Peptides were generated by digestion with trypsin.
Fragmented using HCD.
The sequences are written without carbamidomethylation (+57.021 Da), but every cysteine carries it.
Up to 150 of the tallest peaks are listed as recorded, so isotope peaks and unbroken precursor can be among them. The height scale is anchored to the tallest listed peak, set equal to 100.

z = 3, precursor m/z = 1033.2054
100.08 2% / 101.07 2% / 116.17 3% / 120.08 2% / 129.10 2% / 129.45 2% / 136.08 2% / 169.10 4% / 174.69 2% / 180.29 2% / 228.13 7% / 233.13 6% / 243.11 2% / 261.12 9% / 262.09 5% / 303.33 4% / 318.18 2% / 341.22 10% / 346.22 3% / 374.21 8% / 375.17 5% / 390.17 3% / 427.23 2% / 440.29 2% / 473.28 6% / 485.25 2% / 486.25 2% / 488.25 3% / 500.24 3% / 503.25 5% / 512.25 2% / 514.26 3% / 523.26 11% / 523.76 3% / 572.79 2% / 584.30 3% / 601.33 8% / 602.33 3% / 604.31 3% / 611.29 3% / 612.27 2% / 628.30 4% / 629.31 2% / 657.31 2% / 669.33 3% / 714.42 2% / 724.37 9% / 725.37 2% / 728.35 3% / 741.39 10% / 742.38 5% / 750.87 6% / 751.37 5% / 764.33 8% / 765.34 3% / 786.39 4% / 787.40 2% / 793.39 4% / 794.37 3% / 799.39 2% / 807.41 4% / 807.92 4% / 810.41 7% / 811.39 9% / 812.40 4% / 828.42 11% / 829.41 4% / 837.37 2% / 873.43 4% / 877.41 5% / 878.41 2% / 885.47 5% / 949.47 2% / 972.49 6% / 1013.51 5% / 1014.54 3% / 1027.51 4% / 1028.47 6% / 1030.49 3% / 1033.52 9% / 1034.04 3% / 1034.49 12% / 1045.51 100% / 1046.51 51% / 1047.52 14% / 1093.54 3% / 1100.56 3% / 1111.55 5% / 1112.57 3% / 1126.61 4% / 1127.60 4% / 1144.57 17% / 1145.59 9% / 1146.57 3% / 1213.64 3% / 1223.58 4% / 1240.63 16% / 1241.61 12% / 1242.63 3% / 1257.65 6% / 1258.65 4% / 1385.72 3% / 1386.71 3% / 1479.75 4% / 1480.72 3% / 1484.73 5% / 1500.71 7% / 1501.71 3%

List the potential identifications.
IANQSNLSPSVEPYIVQLVPAICTNAGNK - 0.99

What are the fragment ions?
101.07 is Imm-Q, 129.10 is y1-H2O, 136.08 is Imm-Y, 169.10 is int(PA), 228.13 is int(NL), 233.13 is int(PY-CO), 243.11 is int(NQ), 261.12 is int(PY), 262.09 is int(CT), 318.18 is y3, 341.22 is int(IVQ), 374.21 is int(PYI), 375.17 is int(ICT), 427.23 is b4, 440.29 is int(VQLV), 473.28 is int(PYIV), 503.25 is y5, 514.26 is b5, 523.26 is y10²⁺, 572.79 is y11²⁺, 601.33 is int(PYIVQ), 604.31 is y6, 611.29 is b6-NH3, 628.30 is b6, 629.31 is b6+i, 657.31 is int(PAICTN), 714.42 is int(PYIVQL), 724.37 is b7-NH3, 725.37 is b7-NH3+i, 741.39 is b7, 764.33 is y7, 765.34 is y7+i, 810.41 is b8-H2O, 811.39 is b8-NH3, 812.40 is b8-NH3+i, 828.42 is b8, 877.41 is y8, 878.41 is y8+i, 1027.51 is precursor-NH3³⁺, 1028.47 is y10-NH3, 1045.51 is y10, 1046.51 is y10+i, 1047.52 is y10+2i, 1111.55 is b11, 1126.61 is y21-H2O²⁺, 1144.57 is y11, 1145.59 is y11+i, 1223.58 is b12-NH3, 1240.63 is b12, 1257.65 is y12, 1258.65 is y12+i, 1385.72 is y13, 1500.71 is b14, 1501.71 is b14+i